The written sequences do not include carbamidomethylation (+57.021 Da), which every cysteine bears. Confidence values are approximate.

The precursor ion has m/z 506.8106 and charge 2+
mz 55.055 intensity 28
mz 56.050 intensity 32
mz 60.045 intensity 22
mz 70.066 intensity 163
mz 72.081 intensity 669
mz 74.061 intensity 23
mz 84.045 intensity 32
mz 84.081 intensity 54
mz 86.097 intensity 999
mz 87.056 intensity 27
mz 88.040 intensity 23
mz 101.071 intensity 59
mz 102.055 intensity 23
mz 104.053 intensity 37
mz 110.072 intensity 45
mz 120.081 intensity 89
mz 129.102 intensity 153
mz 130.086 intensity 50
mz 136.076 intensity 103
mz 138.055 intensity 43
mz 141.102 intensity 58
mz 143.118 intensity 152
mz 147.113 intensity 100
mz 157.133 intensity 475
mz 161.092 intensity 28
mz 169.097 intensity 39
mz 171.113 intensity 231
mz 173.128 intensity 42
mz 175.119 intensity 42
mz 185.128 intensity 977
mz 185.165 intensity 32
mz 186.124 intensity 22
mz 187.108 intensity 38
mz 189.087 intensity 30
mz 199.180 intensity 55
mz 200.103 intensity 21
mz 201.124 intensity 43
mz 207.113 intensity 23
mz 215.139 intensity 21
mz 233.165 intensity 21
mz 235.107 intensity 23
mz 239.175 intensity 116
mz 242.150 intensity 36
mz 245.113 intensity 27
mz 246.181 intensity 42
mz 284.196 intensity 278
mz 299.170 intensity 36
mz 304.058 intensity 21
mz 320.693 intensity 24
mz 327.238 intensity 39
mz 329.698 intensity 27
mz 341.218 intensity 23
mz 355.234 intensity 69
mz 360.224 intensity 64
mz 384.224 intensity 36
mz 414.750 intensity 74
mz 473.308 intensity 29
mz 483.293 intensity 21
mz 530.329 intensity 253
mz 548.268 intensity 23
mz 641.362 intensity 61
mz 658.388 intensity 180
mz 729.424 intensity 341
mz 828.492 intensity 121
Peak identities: y1 147.11 | y2 246.18 | y3 360.22 | y4 473.31 | y5 530.33 | y6 658.39 | y6++ 329.70 | y7 729.42 | y8 828.49 | y8++ 414.75 | b2 185.13 | b3 284.20 | b4 355.23 | b5 483.29 | y1-H2O 129.10 | y1-NH3 130.09 | y6-NH3 641.36 | a2 157.13 | a4 327.24 | internal AV-CO 143.12 | internal AV 171.11 | internal AQ 200.10 | internal AVA 242.15 | internal VAQ 299.17 | internal GLNV 384.22 | imm. V 72.08 | imm. Q-NH3 84.05 | imm. K-NH3 84.08 | imm. L/I 86.10 | imm. N 87.06 | imm. Q 101.07
Possible peptides:
* LAVAQGLNVK, 99%
Molecular formula: C45H81N13O13; Theoretical neutral mass: 1011.6077 Da; Error: -1.0 ppm; Explained intensity: 81%; Residues whose order the peaks leave open: L1-A2

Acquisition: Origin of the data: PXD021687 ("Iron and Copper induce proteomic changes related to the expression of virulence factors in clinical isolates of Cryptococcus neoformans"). The sample was sourced from Cryptococcus neoformans VNI. Conditions of this sample: strain: clinical isolate 2807 (VNI); material: cytoplasmic protein extract of yeast cells; medium: minimal medium. Digestion protease: trypsin. Data acquired on Q Exactive HF.